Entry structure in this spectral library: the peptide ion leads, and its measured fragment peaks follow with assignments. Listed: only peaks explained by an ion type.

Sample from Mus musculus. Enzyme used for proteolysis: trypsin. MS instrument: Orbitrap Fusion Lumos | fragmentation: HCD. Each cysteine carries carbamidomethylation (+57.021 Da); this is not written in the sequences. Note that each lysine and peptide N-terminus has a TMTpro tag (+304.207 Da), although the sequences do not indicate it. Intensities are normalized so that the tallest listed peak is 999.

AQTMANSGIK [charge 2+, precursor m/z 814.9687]
<305.215, 374>[tag ion] <348.257, 288>[a1] <376.252, 768>[b1] <451.320, 999>[y1] <476.315, 116>[a2] <504.311, 444>[b2] <564.402, 145>[y2] <577.367, 132>[a3] <605.357, 533>[b3] <621.425, 435>[y3]
<690.450, 80>[y4-H2O] <708.460, 390>[y4] <718.388, 111>[b4-H2O] <736.402, 543>[b4] <805.474, 114>[y5-NH3] <805.963, 100>[p-H2O²⁺] <806.453, 195>[p-NH3²⁺] <807.438, 445>[b5] <822.501, 394>[y5] <893.540, 440>[y6]
<921.481, 477>[b6] <980.519, 91>[a7] <1008.511, 258>[b7] <1024.577, 195>[y7] <1047.528, 114>[b8-H2O] <1048.508, 81>[b8-NH3] <1065.537, 427>[b8] <1125.631, 245>[y8] <1150.620, 158>[a9] <1178.611, 332>[b9]
<1253.682, 209>[y9]
Certainty: very strong, 99%

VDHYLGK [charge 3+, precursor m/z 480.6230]
<110.071, 553>[imm(H)] <136.076, 587>[imm(Y)] <225.098, 27>[int DH-CO] <253.093, 21>[int DH] <273.135, 20>[int HY-CO] <301.130, 17>[int HY] <305.214, 74>[tag ion] <319.683, 34>[b3-H2O²⁺] <328.688, 489>[b3²⁺] <376.289, 32>[a1]
<404.283, 88>[b1] <410.219, 62>[b4²⁺] <416.157, 19>[int DHY] <451.320, 185>[y1] <508.342, 539>[y2] <519.310, 999>[b2] <621.426, 377>[y3] <628.374, 115>[a3] <638.358, 39>[b3-H2O] <656.369, 398>[b3]
<784.490, 76>[y4] <791.441, 13>[a4] <819.432, 24>[b4]
Certainty: very strong, 99%

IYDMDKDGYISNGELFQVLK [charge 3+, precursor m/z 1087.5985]
<418.299, 413>[b1] <451.320, 999>[y1] <564.405, 779>[y2] <663.474, 312>[y3] <687.883, 358>[b6²⁺] <745.401, 288>[b7²⁺] <855.437, 588>[b9²⁺] <911.981, 281>[b10²⁺] <938.592, 321>[y5] <1105.556, 333>[b14²⁺]
<1162.095, 319>[b15²⁺]
Certainty: very strong, 99%

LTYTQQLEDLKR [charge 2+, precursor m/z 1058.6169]
<175.118, 261>[y1] <305.214, 332>[tag ion] <390.303, 288>[a1] <418.298, 503>[b1] <519.346, 266>[b2] <682.410, 140>[b3] <703.476, 117>[y3-NH3] <720.504, 999>[y3] <835.534, 229>[y4] <964.577, 102>[y5]
<1050.113, 259>[p-NH3²⁺]
Certainty: very strong, 99%

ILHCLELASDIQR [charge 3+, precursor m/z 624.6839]
<110.071, 645>[imm(H)] <175.119, 163>[y1] <215.139, 35>[int LE-CO] <243.134, 39>[int LE] <246.127, 158>[int CL-CO] <251.150, 33>[int LH] <274.122, 59>[int CL] <286.151, 87>[y2-NH3] <298.097, 57>[int HC] <303.178, 42>[y2]
<305.215, 98>[tag ion] <334.725, 411>[b3²⁺] <387.188, 42>[int LASD] <390.304, 76>[a1] <403.165, 83>[int CLE] <414.740, 592>[b4²⁺] <416.262, 367>[y3] <418.299, 362>[b1] <471.283, 122>[b5²⁺] <531.292, 47>[y4]
<531.383, 999>[b2] <535.804, 287>[b6²⁺] <592.346, 59>[b7²⁺] <618.321, 206>[y5] <640.447, 99>[a3] <668.442, 289>[b3] <671.337, 46>[y11²⁺] <689.359, 380>[y6] <802.442, 452>[y7] <913.476, 90>[y8-H2O]
<931.486, 422>[y8] <1044.570, 265>[y9] <1204.603, 198>[y10] <1341.657, 46>[y11]
Certainty: very strong, 99%